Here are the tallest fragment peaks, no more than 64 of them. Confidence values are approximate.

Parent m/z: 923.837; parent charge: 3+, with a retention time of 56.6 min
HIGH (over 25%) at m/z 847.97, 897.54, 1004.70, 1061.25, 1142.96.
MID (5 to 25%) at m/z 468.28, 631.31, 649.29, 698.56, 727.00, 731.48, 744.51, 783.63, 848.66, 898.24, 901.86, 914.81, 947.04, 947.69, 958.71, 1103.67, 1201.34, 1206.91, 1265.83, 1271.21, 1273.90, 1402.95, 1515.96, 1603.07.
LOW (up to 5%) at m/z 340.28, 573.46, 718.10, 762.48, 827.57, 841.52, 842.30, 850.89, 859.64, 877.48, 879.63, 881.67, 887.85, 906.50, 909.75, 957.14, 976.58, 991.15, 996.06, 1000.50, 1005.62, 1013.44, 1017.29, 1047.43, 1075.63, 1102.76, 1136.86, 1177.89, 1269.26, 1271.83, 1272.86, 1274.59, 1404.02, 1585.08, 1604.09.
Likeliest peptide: EVEQYIDVVEIGTPVVINEGLRAVK
How sure: high
PTMs: none | Explained intensity: 67% | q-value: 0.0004 | Source protein: 3-hexulose-6-phosphate synthase (hxlA, P42405) | Residues whose order the peaks leave open: E1-V2, T13-K25
What each peak is: [(340.28, "b3-H2O"), (468.28, "b4-H2O"), (631.31, "b5-H2O"), (649.29, "b5"), (698.56, "y13²⁺"), (727.00, "y14²⁺"), (744.51, "b6-H2O"), (762.48, "b6"), (783.63, "y15²⁺"), (827.57, "b15-H2O²⁺"), (847.97, "y16²⁺ or y23³⁺"), (877.48, "b7"), (897.54, "y17²⁺"), (947.04, "y18²⁺"), (976.58, "b8"), (1004.70, "y19²⁺"), (1061.25, "y20²⁺"), (1075.63, "b9"), (1142.96, "y21²⁺"), (1206.91, "y22²⁺"), (1271.21, "y23²⁺")]

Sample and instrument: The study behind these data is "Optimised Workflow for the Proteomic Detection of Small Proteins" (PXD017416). Sample from Bacillus subtilis subsp. subtilis str. 168. The sample: strain: 168 trp+; material: cells (intracellular proteins); extract: Lys-C digest; method: LTQ Orbitrap Elite, CID. Fragmentation by CID. Fragment m/z values are accurate only to about 0.5.